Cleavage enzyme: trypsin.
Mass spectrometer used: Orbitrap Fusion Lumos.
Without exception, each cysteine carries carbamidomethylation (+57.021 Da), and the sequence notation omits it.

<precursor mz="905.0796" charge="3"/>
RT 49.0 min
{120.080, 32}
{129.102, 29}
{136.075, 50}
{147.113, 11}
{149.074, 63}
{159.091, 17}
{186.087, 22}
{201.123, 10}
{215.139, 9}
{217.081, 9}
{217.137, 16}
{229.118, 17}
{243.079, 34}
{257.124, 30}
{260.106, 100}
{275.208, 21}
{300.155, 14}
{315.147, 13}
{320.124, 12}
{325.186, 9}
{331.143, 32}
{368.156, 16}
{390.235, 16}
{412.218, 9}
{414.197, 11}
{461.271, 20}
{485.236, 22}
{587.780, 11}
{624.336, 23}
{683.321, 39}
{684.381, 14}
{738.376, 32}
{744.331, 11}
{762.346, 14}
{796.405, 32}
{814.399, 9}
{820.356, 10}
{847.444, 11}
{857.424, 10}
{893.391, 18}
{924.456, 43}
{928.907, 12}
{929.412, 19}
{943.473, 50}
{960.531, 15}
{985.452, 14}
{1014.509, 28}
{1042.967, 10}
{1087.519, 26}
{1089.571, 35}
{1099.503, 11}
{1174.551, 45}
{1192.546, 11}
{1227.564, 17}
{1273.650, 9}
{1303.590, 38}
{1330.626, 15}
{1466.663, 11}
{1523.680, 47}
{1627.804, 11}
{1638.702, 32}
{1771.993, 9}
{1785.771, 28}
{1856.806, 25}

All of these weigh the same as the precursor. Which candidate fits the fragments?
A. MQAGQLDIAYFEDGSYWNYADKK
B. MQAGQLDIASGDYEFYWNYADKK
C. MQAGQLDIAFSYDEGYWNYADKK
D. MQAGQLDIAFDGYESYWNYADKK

D, which is MQAGQLDIAFDGYESYWNYADKK. Matched b and y ion counts: 22 for A, 20 for B, 21 for C and 27 for D.

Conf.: 99%
Identified fragments:
y1	147.113
y2	275.208
y3	390.235
y4	461.271
y5	624.336
y6	738.376
y7	924.456
y8	1087.519
y9	1174.551
y9++	587.780
y10	1303.590
y11	1466.663
y12	1523.680
y12++	762.346
y13	1638.702
y14	1785.771
y14++	893.391
y15	1856.806
y15++	928.907
y16++	985.452
y17++	1042.967
y18++	1099.503
y21++	1227.564
b2	260.106
b3	331.143
b7	744.331
b8	857.424
y1-H2O	129.102
b2-NH3	243.079
int(GQ)	186.087
int(LD-CO)	201.123
int(ES)	217.081
int(LD)	229.118
int(QAG)	257.124
int(DIA)	300.155
int(FDG)	320.124
int(GQLD)	414.197
imm F	120.080
imm Y	136.075
imm W	159.091
y15++ isotope	929.412